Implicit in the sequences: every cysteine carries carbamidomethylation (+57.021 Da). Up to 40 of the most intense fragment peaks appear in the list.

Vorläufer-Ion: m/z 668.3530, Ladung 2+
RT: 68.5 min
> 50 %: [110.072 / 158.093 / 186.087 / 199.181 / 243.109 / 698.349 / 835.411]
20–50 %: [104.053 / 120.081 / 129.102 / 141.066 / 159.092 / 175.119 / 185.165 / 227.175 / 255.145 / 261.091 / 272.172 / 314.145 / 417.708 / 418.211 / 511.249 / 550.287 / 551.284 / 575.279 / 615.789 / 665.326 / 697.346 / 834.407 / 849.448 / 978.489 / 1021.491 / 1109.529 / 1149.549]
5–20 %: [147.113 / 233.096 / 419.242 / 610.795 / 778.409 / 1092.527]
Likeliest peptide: LIMEAIDQAGFK
Conf.: 0.99
PTMs: none; Monoisotopic mass: 1334.6904 Da; Precursor error: +0.8 ppm; Bonds covered: 6 of 11; Source protein: Enolase (eno, Q1D401); Protein's organism: Myxococcus xanthus
Fragment matches:
104.05 → imm(M)
120.08 → imm(F)
129.10 → y1-18
147.11 → y1
199.18 → a2
227.18 → b2
665.33 → y6
778.41 → y7
849.45 → y8
978.49 → y9
1109.53 → y10
Probably mixed in: NAGAWHFMFPR (2+, m/z 667.32): y1 175.12, b2 186.09, b3 243.11, y2 272.17, b4 314.15, y3 419.24, y5 697.35, y6 834.41

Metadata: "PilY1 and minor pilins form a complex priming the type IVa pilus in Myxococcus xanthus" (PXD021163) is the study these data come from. The biological material was derived from Myxococcus xanthus DK 1622. Sample conditions: strain: DK1622 derivative. The protein sample was treated with trypsin for digestion. What were the spectra measured on? Q Exactive.